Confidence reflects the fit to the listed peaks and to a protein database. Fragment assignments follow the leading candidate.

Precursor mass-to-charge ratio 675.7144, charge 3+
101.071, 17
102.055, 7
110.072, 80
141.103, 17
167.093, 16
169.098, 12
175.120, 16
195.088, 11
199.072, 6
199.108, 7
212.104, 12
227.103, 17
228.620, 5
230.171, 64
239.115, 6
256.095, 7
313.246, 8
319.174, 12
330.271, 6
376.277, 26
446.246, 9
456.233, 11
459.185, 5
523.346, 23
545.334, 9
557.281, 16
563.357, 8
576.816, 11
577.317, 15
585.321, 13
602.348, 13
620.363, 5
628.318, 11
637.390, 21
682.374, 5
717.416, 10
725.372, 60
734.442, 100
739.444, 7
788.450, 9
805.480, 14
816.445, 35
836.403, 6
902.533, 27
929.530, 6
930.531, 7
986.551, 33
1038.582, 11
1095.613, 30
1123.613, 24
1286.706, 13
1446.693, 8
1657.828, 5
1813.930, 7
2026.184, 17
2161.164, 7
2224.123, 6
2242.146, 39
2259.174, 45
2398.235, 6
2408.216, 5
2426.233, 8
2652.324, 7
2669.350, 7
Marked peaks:
  102.055 a1
  110.072 immonium H
  141.103 internal-PA-28
  167.093 internal-GH-28
  169.098 internal-PA
  195.088 internal-GH
  199.072 b2-18
  212.104 internal-PN
  230.171 whole tag
  256.095 b3-18
  376.277 y1
  459.185 b5
  523.346 y2
  620.363 y3-17
  637.390 y3
  717.416 y4-17
  734.442 y4
  788.450 y5-17
  805.480 y5
  816.445 b6
  902.533 y6
  929.530 b7
  986.551 b8
  1095.613 a9
  1123.613 b9
Peptide call: [Acetyl]-SSGNAK[TMT6plex]IGHPAPNFK[TMT6plex] (confidence 0.99)
Modified residues: acetylation on the N-terminus, a TMT 6/10/11-plex tag on K6 and a TMT 6/10/11-plex tag on K15
Theoretical neutral mass: 2024.1209 Da
Precursor mass error: +0.2 ppm
Intensity explained: 55%
Backbone bonds with an ion: 10 of 14
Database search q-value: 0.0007
Protein match: Peroxiredoxin-1 (PRDX1, Q06830)
Protein positions: 2-16
Organism: Homo sapiens

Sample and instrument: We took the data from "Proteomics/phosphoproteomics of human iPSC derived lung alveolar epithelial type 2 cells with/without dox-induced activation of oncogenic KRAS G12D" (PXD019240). Species of origin: Homo sapiens. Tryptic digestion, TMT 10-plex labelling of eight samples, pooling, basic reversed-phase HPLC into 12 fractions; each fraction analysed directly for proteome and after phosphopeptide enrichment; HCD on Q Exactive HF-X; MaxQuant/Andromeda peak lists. Sample conditions: strain: iPSC line with NKX2-1 GFP and SFTPC tdTomato reporters; material: iPSC-derived alveolar epithelial type 2 cells; genotype: doxycycline-inducible KRAS G12D in AAVS1; extract: whole proteome; tmt mix: doxycycline vs vehicle. The digesting enzyme was trypsin. The instrument was Q Exactive HF-X. Processing: isotope clusters collapsed and converted to charge 1; other peaks left as measured.